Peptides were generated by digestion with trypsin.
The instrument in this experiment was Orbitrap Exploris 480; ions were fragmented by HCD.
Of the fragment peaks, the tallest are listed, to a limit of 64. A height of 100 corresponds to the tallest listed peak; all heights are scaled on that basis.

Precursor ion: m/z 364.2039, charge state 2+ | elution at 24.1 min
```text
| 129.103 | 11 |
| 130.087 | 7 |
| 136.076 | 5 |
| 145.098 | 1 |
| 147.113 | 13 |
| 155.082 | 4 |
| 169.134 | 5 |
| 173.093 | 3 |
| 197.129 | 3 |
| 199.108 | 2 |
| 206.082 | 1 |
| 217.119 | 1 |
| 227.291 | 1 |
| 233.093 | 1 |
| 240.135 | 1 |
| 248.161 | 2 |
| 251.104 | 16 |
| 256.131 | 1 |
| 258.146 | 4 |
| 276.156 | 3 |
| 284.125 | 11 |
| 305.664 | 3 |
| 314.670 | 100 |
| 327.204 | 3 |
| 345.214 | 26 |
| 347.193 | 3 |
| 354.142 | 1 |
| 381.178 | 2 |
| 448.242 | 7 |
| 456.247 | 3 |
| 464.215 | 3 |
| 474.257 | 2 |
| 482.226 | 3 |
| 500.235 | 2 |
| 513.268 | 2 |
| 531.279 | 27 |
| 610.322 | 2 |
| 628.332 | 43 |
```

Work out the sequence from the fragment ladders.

Precursor: m/z 364.2039; charge: 2+; neutral mass: 726.393 Da.

y series, reading in from the C-terminus, initial value water plus a proton (19.018):
y1 147.113: +128.095 = K
y2 248.161: +101.048 = T
y3 345.214: +97.053 = P
y4 474.257: +129.043 = E
y5 531.279: +57.022 = G
y6 628.332: +97.053 = P
Delta mass, final y ion to intact peptide (MH+): 99.07 = V

matched_peptide = VPGEPTK; calculated_mass = 726.391 Da.

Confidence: secure, 99%
What each peak is: y1-H2O at 129.10 | y1-NH3 at 130.09 | y1 at 147.11 | internal PG at 155.08 | a2 at 169.13 | b2 at 197.13 | internal PT at 199.11 | y2 at 248.16 | internal PGE at 284.13 | y6-H2O++ at 305.66 | y6++ at 314.67 | y3-H2O at 327.20 | y3 at 345.21 | internal PGEP at 381.18 | y4-H2O at 456.25 | y4 at 474.26 | internal PGEPT at 482.23 | y5-H2O at 513.27 | y5 at 531.28 | y6-H2O at 610.32 | y6 at 628.33